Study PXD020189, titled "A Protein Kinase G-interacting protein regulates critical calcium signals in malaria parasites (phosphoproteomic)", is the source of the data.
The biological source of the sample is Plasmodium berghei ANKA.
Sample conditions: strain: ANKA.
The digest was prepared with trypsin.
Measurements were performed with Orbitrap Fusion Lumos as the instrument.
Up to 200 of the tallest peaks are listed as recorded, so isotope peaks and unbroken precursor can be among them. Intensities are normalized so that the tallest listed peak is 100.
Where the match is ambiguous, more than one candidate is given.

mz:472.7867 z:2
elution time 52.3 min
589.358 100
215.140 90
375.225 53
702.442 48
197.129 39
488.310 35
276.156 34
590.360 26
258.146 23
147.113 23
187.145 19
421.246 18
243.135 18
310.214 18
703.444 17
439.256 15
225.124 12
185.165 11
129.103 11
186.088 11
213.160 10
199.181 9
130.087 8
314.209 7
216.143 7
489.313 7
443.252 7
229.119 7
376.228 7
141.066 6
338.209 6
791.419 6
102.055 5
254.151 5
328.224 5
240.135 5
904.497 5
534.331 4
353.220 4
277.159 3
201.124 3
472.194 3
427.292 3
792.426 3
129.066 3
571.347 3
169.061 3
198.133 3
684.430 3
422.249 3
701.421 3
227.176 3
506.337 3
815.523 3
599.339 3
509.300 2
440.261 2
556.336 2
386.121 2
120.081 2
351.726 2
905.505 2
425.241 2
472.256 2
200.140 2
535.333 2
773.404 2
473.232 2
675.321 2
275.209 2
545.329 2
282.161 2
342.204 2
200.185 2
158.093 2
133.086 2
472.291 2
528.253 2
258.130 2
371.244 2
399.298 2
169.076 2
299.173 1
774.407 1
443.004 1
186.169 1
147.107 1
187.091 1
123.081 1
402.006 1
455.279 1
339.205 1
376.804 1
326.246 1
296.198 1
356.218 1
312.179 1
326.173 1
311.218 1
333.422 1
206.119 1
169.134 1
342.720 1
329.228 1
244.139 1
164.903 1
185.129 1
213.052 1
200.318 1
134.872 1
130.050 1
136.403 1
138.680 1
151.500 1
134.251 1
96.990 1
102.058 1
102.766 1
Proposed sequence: ELITIVEK
Chance of being right: 99%
Other contenders: none close
Explained intensity: 73%; Bonds covered: 7 of 7; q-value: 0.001; Observed mass: 943.559 Da
Matched peaks:
102.055 a_1
129.103 y_1-H2O
130.087 y_1-NH3
147.113 y_1
185.165 int IV-CO
186.169 int IV-CO iso1
199.181 int LI-CO
200.185 int LI-CO iso1
201.124 int VE-CO
213.160 int IV
215.140 a_2
216.143 a_2 iso1
225.124 b_2-H2O
227.176 int LI
229.119 int VE
243.135 b_2
244.139 b_2 iso1
258.146 y_2-H2O
276.156 y_2
277.159 y_2 iso1
296.198 int TIV-H2O
314.209 int TIV
328.224 a_3
329.228 a_3 iso1
338.209 b_3-H2O
342.204 int IVE
342.720 y_6-H2O++
351.726 y_6++
356.218 b_3
375.225 y_3
376.228 y_3 iso1
427.292 int ITIV
439.256 b_4-H2O
440.261 b_4-H2O iso1
443.252 int TIVE
488.310 y_4
489.313 y_4 iso1
571.347 y_5-H2O
589.358 y_5
590.360 y_5 iso1
684.430 y_6-H2O
702.442 y_6
703.444 y_6 iso1
815.523 y_7